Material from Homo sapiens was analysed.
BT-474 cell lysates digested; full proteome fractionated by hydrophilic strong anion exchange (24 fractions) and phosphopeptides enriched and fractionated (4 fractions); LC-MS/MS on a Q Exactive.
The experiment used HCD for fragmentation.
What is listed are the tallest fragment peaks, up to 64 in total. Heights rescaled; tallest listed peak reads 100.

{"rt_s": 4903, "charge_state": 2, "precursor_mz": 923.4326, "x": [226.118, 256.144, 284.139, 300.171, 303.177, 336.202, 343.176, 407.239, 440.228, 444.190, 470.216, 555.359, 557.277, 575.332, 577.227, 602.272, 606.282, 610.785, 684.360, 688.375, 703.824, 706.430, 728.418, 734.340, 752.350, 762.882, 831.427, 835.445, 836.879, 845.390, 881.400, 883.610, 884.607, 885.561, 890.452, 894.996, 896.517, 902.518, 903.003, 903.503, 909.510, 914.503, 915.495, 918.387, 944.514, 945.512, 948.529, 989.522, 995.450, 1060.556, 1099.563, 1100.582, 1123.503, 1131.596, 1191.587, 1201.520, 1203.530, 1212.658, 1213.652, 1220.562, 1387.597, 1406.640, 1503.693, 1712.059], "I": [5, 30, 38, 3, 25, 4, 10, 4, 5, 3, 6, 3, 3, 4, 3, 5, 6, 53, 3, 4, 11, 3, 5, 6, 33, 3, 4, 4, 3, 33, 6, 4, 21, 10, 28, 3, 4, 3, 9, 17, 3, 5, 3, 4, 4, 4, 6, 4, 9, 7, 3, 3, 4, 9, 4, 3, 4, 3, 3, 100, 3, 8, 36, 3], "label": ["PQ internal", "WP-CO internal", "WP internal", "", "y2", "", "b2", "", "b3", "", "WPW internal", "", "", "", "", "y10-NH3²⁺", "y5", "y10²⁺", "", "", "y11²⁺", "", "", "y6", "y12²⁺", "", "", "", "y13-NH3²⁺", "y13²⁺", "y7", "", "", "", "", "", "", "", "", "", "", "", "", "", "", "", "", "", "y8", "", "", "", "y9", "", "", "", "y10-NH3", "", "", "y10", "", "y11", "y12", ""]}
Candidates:
- [+43.0058]-LWPWPQNFQTSDQR (confident)
PTMs: carbamylation on the N-terminus
Calculated monoisotopic mass: 1844.8594 Da
Explained intensity: 66%
Cleavages seen: 10 of 13
Protein: Beta-hexosaminidase subunit alpha (HEXA, P06865)
Neutral mass: 1844.851 Da
Order taken from the database: T10-D12, Q13-R14